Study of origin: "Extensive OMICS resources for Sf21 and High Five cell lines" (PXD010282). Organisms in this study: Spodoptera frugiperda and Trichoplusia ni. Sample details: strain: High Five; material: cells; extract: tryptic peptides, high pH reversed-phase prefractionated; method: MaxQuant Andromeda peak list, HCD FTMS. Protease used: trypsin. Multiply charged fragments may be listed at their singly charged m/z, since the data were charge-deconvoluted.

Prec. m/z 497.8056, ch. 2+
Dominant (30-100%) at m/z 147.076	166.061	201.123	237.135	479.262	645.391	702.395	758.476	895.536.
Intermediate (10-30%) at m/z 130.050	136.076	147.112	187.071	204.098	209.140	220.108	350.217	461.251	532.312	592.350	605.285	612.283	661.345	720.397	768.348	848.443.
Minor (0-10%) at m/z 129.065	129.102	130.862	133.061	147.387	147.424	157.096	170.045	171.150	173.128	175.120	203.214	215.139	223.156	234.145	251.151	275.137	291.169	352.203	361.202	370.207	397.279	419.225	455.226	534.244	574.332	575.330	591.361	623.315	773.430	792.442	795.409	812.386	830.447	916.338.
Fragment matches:
y1: 147.112
y2: 234.145
y3: 291.169
y4: 419.225
y5: 532.312
y6: 645.391
y7: 758.476
y8: 895.536
b2: 237.135
b3: 350.217
y1-H2O: 129.102
a2: 209.140
Leading candidate: VHILLQGSK
P(correct): 99%
Lower-ranked matches: -
Elemental formula: C45H79N13O12
Calculated monoisotopic mass: 993.5971 Da
Error: -0.5 ppm
Matched intensity: 38%
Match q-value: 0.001
From protein: Uncharacterized protein LOC113503390 (LOC113503390, A0A7E5WL96)
Precursor neutral mass: 993.597 Da
Stretches of unproven order: none